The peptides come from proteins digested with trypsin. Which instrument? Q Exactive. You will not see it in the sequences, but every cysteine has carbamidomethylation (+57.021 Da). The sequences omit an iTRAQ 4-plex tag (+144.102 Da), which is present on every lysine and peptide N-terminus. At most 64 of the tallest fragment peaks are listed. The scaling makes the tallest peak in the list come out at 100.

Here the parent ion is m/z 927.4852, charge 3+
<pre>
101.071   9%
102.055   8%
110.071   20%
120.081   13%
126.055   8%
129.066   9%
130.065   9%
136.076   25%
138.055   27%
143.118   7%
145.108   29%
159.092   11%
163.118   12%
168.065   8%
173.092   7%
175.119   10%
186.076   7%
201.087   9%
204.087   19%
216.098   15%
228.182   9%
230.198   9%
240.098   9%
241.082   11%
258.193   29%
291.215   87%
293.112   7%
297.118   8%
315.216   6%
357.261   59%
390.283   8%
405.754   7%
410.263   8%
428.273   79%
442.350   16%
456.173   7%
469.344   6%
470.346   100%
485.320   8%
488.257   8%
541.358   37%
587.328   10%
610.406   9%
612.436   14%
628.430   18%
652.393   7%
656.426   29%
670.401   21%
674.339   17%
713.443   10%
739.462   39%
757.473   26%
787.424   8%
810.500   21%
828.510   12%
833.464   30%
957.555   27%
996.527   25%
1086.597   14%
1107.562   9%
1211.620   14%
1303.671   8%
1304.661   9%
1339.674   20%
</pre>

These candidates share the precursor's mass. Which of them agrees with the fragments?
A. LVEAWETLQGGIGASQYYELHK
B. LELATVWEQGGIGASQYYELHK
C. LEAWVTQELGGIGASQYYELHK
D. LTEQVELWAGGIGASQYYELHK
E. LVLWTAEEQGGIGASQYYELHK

Candidate E: LVLWTAEEQGGIGASQYYELHK.

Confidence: 0.99
Peak assignments:
ion	m/z
y1	291.215
y2	428.273
y3	541.358
y4	670.401
y5	833.464
y6	996.527
y8	1211.620
y10	1339.674
b1	258.193
b2	357.261
b3	470.346
b4	656.426
b5	757.473
b6	828.510
b7	957.555
b8	1086.597
y2-H2O	410.263
y4-H2O	652.393
y7-NH3	1107.562
b5-H2O	739.462
b6-H2O	810.500
a1	230.198
a3	442.350
a4	628.430
internal-GA	129.066
internal-TA	173.092
internal-AE	201.087
internal-SQ	216.098
internal-YE	293.112
internal-YYE	456.173
Imm-Q	101.071
Imm-E	102.055
Imm-H	110.071
Imm-Y	136.076
Imm-W	159.092
whole tag	145.108